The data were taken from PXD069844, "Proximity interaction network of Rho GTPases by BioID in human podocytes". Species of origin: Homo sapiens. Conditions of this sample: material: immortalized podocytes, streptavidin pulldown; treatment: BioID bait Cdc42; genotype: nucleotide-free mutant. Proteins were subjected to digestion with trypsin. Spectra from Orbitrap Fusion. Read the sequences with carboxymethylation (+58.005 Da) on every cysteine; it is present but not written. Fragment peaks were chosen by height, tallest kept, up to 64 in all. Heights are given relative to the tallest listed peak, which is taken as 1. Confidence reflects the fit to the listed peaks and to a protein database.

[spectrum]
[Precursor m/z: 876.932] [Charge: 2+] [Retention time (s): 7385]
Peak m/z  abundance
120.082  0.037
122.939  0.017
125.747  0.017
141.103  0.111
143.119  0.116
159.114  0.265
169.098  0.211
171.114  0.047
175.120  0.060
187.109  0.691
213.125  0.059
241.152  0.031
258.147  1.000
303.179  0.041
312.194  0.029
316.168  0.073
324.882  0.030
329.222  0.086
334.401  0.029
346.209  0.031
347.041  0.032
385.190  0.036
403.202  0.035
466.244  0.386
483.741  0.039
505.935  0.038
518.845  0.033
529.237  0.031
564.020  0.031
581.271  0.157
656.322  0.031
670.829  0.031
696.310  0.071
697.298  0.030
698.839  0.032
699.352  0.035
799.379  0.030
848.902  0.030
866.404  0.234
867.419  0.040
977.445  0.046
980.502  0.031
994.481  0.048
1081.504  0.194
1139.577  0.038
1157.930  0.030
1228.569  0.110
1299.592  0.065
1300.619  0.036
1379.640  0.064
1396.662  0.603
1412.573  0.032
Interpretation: SVAVPAFSQGLDDYGAR, 99%
Chemical formula: C77H117N21O26
Share of listed intensity explained: 79%
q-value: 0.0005
Protein: BAR/IMD domain-containing adapter protein 2 (BAIAP2, Q9UQB8)
Species: Homo sapiens
Observed mass: 1751.849 Da
Peptide ends: one end was not made by the enzyme
Identified fragments:
m/z 120.082: F immonium
m/z 143.119: internal-VA-CO
m/z 159.114: a2+
m/z 169.098: b2-H2O+
m/z 171.114: internal-VA
m/z 175.120: y1+
m/z 187.109: b2+
m/z 258.147: b3+
m/z 303.179: y3+
m/z 316.168: internal-PAF
m/z 403.202: internal-PAFS
m/z 466.244: y4+
m/z 581.271: y5+
m/z 698.839: y13++
m/z 866.404: y8+
m/z 977.445: y9-NH3+
m/z 1081.504: y10+
m/z 1228.569: y11+
m/z 1299.592: y12+
m/z 1379.640: y13-NH3+
m/z 1396.662: y13+